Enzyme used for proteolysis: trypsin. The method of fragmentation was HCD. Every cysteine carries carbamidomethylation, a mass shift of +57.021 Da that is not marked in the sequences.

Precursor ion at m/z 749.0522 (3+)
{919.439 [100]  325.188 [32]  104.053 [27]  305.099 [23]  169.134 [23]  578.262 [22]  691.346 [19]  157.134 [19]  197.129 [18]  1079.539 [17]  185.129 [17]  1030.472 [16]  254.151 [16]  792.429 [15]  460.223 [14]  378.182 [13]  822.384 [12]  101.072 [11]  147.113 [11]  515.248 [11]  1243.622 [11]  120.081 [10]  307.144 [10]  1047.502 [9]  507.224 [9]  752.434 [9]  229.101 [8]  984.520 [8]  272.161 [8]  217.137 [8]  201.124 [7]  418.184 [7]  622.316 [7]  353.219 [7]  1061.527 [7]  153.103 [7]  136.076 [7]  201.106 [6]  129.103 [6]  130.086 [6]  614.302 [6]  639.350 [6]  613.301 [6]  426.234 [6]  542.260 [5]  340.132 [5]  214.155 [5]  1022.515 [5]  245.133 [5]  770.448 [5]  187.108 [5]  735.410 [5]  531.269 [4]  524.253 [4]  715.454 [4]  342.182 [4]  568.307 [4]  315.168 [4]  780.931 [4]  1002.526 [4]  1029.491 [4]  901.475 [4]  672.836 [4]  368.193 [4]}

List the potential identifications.
* ALSVQASLMTPVQPMLAEACK, probability 99%

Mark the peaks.
Q immonium: 101.072
M immonium: 104.053
y1-H2O: 129.103
y1-NH3: 130.086
y1: 147.113
a2: 157.134
PV-CO internal: 169.134
b2: 185.129
SV internal: 187.108
PV internal: 197.129
PM-CO internal: 201.106
LS internal: 201.124
LM-CO internal: 217.137
PM internal: 229.101
LM internal: 245.133
b3-H2O: 254.151
b3: 272.161
y2: 307.144
SVQ internal: 315.168
PVQ internal: 325.188
b4-H2O: 353.219
y3: 378.182
TPVQ internal: 426.234
y8²⁺: 460.223
y4: 507.224
y9-H2O²⁺: 515.248
y9²⁺: 524.253
y5: 578.262
PMLAEA internal: 613.301
y11²⁺: 622.316
b7-H2O: 639.350
y12²⁺: 672.836
y6: 691.346
b8-H2O: 752.434
b8: 770.448
y7: 822.384
b9: 901.475
y8: 919.439
b10-H2O: 984.520
b10: 1002.526
y9-H2O: 1029.491
y9-NH3: 1030.472
y9: 1047.502
y11: 1243.622

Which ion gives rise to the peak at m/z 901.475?
m/z 901.475, ion b9, the first 9 residues (ALSVQASLM), charge 1+.